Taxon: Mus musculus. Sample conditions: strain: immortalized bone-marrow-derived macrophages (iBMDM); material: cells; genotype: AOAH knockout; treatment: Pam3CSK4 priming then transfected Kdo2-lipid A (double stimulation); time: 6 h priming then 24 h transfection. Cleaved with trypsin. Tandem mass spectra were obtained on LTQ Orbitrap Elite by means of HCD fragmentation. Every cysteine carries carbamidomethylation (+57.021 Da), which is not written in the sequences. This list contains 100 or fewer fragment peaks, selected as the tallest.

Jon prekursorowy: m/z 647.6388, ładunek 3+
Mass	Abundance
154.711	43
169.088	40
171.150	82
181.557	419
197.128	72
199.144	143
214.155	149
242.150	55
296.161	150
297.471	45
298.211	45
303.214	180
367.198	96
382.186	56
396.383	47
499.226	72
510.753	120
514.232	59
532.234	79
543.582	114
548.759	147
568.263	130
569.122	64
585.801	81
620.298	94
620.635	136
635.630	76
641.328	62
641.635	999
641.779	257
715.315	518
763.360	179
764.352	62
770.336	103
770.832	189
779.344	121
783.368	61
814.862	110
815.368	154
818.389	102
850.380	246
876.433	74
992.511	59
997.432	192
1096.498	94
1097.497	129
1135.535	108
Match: QLAAQFM(ox)N(deam)GSLSEEDKR
Assignment confidence: 98%
Other contenders: n/a
Molecular formula: C80H129N23O31S
Backbone bonds with an ion: 10 of 16
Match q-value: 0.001
Taxon: Mus musculus
Observed mass: 1939.895 Da
Residues whose order the peaks leave open: Q1-L2, G9-S10, S12-D15, K16-R17
Peak identities:
303.21	y2
763.36	y6
382.19	y6^2
876.43	y7
510.75	y9^2
1135.54	y10
568.26	y10^2
641.78	y11^2
715.32	y12^2
779.34	y13^2
814.86	y14^2
543.58	y14^3
850.38	y15^2
242.15	b2
770.34	y13-H2O^2
770.83	y13-NH3^2
296.16	b3-NH3
367.20	b4-NH3
214.16	a2
641.64	parent-H2O^3
815.37	y14^2 isotope